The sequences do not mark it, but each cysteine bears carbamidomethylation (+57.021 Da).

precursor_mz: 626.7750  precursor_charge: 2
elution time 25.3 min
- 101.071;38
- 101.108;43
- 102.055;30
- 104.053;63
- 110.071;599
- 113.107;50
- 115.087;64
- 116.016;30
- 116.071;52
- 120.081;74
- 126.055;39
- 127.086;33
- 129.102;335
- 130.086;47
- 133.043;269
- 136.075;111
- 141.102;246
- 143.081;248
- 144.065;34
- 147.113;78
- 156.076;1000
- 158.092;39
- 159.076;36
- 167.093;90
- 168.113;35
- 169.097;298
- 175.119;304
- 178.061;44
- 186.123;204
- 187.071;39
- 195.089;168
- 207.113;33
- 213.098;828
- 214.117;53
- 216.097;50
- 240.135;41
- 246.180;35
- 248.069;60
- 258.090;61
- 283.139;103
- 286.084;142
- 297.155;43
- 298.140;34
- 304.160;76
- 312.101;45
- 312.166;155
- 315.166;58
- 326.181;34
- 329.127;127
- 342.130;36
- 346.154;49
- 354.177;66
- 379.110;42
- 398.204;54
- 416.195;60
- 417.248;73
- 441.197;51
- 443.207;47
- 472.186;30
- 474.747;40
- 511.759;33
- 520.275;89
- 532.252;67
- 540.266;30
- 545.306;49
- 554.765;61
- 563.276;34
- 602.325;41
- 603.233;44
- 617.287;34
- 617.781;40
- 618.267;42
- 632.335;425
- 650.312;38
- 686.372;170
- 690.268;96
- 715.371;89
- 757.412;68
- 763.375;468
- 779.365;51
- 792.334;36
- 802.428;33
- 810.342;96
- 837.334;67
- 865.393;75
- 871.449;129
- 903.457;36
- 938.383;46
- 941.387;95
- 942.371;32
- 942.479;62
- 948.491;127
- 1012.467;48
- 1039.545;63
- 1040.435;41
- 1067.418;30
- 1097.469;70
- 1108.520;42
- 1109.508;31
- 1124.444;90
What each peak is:
ion	m/z
y1 +H	156.076
y2 +G	213.098
y3 +V	312.166
y4 +M	443.207
y5 +C	603.233
y6 +S	690.268
y7 +F	837.334
y8 +T	938.383
y9 +E	1067.418
y10 +G	1124.444
b2 +KG	186.123
b3 +E	315.166
b5 +TF	563.276
b6 +S	650.312
b7 +C	810.342
b8 +M	941.387
b10 +VG	1097.469
y2-H2O	195.089
b2-H2O	168.113
b2-NH3	169.097
b3-H2O	297.155
b3-NH3	298.140
b4-H2O	398.204
b7-H2O	792.334
a1	101.108
precursor-NH3²⁺	618.267
internal GE-CO	159.076
internal GE	187.071
internal SC	248.069
internal SCM	379.110
immonium E	102.055
immonium M	104.053
immonium H	110.071
immonium F	120.081
immonium C(cam)	133.043
ID: KGETFSCMVGH
Probability: 99%
PTMs: only the fixed ones
Formula: C52H81N15O17S2
Intensity explained: 47%
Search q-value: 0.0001
Observed mass: 1251.535 Da
Peptide ends: one end was not made by the enzyme

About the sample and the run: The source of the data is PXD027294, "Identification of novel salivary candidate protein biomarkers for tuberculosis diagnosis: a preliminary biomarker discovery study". This one is from Homo sapiens. Experimental condition: material: saliva. Proteolytic enzyme: trypsin. Spectra from Q Exactive, fragmentation method HCD.